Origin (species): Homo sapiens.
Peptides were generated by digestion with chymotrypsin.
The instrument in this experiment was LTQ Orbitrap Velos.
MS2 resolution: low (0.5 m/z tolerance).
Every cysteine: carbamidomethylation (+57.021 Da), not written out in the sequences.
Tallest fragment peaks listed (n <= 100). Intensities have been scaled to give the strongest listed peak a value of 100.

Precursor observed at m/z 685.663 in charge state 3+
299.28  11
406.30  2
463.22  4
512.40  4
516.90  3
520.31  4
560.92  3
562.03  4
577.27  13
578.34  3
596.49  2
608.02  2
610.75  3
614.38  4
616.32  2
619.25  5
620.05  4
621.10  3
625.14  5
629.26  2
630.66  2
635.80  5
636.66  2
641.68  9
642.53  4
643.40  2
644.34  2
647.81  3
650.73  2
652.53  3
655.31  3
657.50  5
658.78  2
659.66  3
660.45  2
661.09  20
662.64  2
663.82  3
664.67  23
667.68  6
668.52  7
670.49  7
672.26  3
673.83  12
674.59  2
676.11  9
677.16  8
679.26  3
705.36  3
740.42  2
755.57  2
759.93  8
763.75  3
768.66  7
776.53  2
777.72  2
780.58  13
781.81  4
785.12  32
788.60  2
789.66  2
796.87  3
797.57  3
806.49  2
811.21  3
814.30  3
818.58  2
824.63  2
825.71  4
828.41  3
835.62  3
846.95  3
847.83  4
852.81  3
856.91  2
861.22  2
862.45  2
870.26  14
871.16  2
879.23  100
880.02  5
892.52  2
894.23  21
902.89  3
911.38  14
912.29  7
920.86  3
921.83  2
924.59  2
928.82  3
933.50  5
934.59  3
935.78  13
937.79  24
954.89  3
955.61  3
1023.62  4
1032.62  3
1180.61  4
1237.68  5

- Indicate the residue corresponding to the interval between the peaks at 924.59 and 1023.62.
  Gap of 99.03 observed, consistent with residue mass 99.07 for valine (V).

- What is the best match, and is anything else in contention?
  NAIPDNLDAVVDLQGGGHSY
Reliability: confident, 99%

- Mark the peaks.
  y17++ at 879.23 | b19++ at 937.79 | b18++ at 894.23 | y17-H2O++ at 870.26 | y18++ at 935.78 | y6+ at 577.27 | b3+ at 299.28 | b13++ at 676.11 | y9+ at 933.50 | b12+ at 1237.68 | b10+ at 1023.62 | y4+ at 463.22 | y5+ at 520.31 | y7+ at 705.36 | y10+ at 1032.62 | y6+ M+1 at 578.34 | y9+ M+1 at 934.59 | b9+ at 924.59 | y8+ at 818.58 | y3+ at 406.30

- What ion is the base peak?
  At m/z 879.23: y17++, corresponding to the last 17 residues (PDNLDAVVDLQGGGHSY), charge 2+.

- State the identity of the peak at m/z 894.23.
  The peak at m/z 894.23 comes from b18++, that is, the first 18 residues (NAIPDNLDAVVDLQGGGH), charge 2+.

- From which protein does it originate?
  72 kDa type IV collagenase (MMP2, P08253), residues 611 to 630.